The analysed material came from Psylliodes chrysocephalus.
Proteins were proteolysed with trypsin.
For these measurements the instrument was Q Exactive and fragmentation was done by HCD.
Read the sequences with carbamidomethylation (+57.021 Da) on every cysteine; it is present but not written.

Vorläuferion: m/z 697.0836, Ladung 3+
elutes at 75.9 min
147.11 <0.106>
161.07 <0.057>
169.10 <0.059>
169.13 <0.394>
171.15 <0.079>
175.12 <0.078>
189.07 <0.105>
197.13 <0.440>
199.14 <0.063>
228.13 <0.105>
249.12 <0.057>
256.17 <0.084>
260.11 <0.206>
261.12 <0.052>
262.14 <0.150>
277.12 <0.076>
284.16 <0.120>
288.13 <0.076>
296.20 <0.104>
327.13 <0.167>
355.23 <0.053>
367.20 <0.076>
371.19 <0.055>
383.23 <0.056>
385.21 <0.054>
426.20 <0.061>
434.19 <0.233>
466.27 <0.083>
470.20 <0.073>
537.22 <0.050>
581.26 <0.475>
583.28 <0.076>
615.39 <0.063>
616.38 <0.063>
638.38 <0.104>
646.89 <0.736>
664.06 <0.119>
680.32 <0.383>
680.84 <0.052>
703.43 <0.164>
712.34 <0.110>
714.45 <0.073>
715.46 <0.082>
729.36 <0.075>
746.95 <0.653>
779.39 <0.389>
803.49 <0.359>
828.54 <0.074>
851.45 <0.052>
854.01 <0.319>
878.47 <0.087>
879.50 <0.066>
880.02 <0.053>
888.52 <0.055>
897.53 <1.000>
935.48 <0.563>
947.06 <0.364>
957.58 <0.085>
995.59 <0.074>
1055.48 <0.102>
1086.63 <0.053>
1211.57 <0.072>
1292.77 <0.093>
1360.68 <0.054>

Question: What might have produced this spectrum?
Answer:
#1 VPVSTISIPPLGEILELRR: very strong, 99%

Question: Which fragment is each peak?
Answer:
- 169.13: a2
- 175.12: y1
- 197.13: b2
- 284.16: int(PVS)
- 296.20: b3
- 355.23: a4
- 383.23: b4
- 385.21: int(PVST)
- 466.27: b5-H2O
- 638.38: y11-NH3^2
- 646.89: y11^2
- 664.06: y18^3
- 703.43: y12^2
- 746.95: y13^2
- 803.49: y14^2
- 854.01: y15^2
- 888.52: y16-H2O^2
- 897.53: y16^2
- 947.06: y17^2
- 995.59: y18^2
- 1292.77: y11